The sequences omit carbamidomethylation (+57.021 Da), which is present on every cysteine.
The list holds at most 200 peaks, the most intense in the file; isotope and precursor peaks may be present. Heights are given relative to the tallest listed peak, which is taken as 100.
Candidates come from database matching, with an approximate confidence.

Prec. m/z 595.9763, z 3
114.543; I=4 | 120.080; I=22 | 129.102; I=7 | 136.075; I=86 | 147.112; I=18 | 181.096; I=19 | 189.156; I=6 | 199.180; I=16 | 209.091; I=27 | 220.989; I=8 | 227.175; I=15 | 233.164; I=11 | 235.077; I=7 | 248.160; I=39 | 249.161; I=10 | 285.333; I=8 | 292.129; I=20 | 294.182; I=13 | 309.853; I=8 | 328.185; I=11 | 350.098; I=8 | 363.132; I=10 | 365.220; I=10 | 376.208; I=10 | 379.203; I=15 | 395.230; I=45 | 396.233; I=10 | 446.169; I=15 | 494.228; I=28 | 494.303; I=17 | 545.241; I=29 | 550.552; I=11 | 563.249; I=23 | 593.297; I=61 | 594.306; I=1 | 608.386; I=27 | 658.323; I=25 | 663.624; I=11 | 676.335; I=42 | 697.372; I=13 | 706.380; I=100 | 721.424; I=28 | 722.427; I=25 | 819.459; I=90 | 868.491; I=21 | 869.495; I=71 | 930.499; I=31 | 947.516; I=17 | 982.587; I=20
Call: SM[+15.9949]QTVLYQILVDMTK
Confidence in the match: 99%
Elemental formula: C78H132N18O25S2
Precursor mass error: +1.0 ppm
Matched intensity: 63%
Precursor neutral mass: 1784.907 Da
Residues whose order the peaks leave open: S1-M2, T4-V5
Explained peaks: 129.102 is y1-H2O, 136.075 is immonium Y, 147.112 is y1, 181.096 is y3-H2O++, 199.180 is int. IL-CO, 227.175 is int. IL, 235.077 is b2, 248.160 is y2, 249.161 is y2 isotope, 292.129 is int. YQ, 328.185 is int. LVD, 363.132 is b3, 379.203 is y3, 446.169 is b4-H2O, 494.228 is y4, 545.241 is b5-H2O, 563.249 is b5, 593.297 is y5, 658.323 is b6-H2O, 676.335 is b6, 706.380 is y6, 819.459 is y7, 930.499 is y8-NH3, 947.516 is y8

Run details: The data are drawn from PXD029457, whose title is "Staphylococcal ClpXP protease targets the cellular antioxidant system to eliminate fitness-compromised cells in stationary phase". The specimen is from Staphylococcus aureus. The peptides come from proteins digested with trypsin. The peptides were measured on Orbitrap Fusion Lumos.